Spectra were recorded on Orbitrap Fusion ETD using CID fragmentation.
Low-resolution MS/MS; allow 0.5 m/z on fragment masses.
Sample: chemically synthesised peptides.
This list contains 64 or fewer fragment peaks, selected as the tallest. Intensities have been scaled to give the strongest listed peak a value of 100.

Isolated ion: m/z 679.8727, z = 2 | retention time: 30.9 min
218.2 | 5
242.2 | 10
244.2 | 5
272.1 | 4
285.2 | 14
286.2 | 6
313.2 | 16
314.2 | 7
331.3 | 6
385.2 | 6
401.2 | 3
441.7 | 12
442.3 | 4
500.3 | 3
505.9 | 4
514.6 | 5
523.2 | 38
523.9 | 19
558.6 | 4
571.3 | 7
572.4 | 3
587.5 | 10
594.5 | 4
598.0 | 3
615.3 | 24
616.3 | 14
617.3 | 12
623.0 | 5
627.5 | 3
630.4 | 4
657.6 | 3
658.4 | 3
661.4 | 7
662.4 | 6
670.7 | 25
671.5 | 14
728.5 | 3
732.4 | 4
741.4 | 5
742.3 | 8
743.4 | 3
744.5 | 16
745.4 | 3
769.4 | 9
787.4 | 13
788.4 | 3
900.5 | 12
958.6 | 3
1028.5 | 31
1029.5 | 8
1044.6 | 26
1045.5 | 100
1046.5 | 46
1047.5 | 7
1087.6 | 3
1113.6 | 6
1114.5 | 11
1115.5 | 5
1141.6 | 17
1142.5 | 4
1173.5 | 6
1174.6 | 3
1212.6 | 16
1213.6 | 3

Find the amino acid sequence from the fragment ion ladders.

The precursor m/z of 679.8727 at charge 2+ translates to a neutral mass of 1357.731 Da.

y series, read from the C-terminus, beginning at water plus a proton (19.018):
y2 218.2: +199.2 = perhaps A + K/Q (order unknown)
y3 331.3: +113.1 = L/I
y5 572.4: +241.1 = perhaps K/Q + L/I (order unknown)
y7 744.5: +172.1 = perhaps A + T, or D + G (order unknown)
y9 958.6: +214.1 = perhaps D + V, or L/I + T (order unknown)
y10 1087.6: +129.0 = E
Whole peptide (MH+) minus the last y ion: 271.1 = perhaps D + R (order unknown)

b fragments, read from the N-terminus, starting with one proton (1.007):
b2 272.1: +271.1 = perhaps D + R (order unknown)
b3 401.2: +129.1 = E
b4 500.3: +99.1 = V
b5 615.3: +115.0 = D
b7 787.4: +172.1 = perhaps A + T, or D + G (order unknown)
b8 900.5: +113.1 = L/I
b9 1028.5: +128.0 = K/Q
b10 1141.6: +113.1 = L/I
b11 1212.6: +71.0 = A
Step from the last b ion to MH+ less water: 128.1 = K/Q

These steps get as far as {271.1}EVD{172.1}L(K/Q)LA(K/Q), leaving the gaps open. L stands for leucine or isoleucine, which have the same mass.

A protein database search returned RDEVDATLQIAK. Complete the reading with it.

271.1: RD, 271.128 by calculation
172.1: AT, 172.085 by calculation
Whole peptide: calculated 1357.720 Da, measured 1357.731.

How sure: confident, 99%
Peak assignments:
218.2 y2
244.2 a2
272.1 b2
313.2 y3-H2O
331.3 y3
401.2 b3
500.3 b4
572.4 y5
615.3 b5
670.7 prec-H2O++
744.5 y7
745.4 y7 iso1
769.4 b7-H2O
787.4 b7
788.4 b7 iso1
900.5 b8
958.6 y9
1028.5 b9
1029.5 b9 iso1
1087.6 y10
1113.6 a10
1141.6 b10
1142.5 b10 iso1
1212.6 b11
1213.6 b11 iso1